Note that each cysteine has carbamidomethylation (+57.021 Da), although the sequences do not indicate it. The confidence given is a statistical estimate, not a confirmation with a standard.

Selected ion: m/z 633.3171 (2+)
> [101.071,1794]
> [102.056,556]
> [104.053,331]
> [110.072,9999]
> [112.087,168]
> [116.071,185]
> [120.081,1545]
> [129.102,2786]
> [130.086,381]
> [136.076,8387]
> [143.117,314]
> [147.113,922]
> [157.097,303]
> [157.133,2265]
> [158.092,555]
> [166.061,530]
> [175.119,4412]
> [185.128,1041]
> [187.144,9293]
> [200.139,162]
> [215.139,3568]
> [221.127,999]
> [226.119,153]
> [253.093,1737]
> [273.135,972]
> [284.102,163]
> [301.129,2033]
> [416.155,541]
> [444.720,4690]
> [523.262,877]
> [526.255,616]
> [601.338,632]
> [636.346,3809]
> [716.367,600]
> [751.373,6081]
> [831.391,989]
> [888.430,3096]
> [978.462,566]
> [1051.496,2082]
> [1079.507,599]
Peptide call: TLYHDLNAYR (0.99)
Modified residues: none; Calculated mass: 1264.6200 Da; Precursor error: -0.3 ppm; Intensity explained: 78%; Cleavages seen: 6 of 9; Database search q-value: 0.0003; Precursor neutral mass: 1264.620 Da
Marked peaks: 110.072 (imm H) | 112.087 (imm R-NH3) | 136.076 (imm Y) | 158.092 (y1-NH3) | 175.119 (y1) | 187.144 (a2) | 215.139 (b2) | 253.093 (internal-HD) | 273.135 (internal-YH-CO) | 301.129 (internal-YH) | 416.155 (internal-YHD) | 444.720 (y7++) | 523.262 (y4) | 526.255 (y8++) | 636.346 (y5) | 751.373 (y6) | 888.430 (y7) | 1051.496 (y8)

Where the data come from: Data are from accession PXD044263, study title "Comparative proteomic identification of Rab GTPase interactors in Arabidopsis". Source organism: Arabidopsis thaliana. Recorded for this sample: strain: Col-0; material: roots; treatment: naphthyl acetic acid; dose: 5 µM; time: 3 days after treatment (17 days growth); medium: 0.3x Murashige and Skoog, 1% sucrose, liquid; extract: anti-GFP co-immunoprecipitation of crosslinked microsomes. Proteolysis was carried out with trypsin. These spectra were measured on Q Exactive.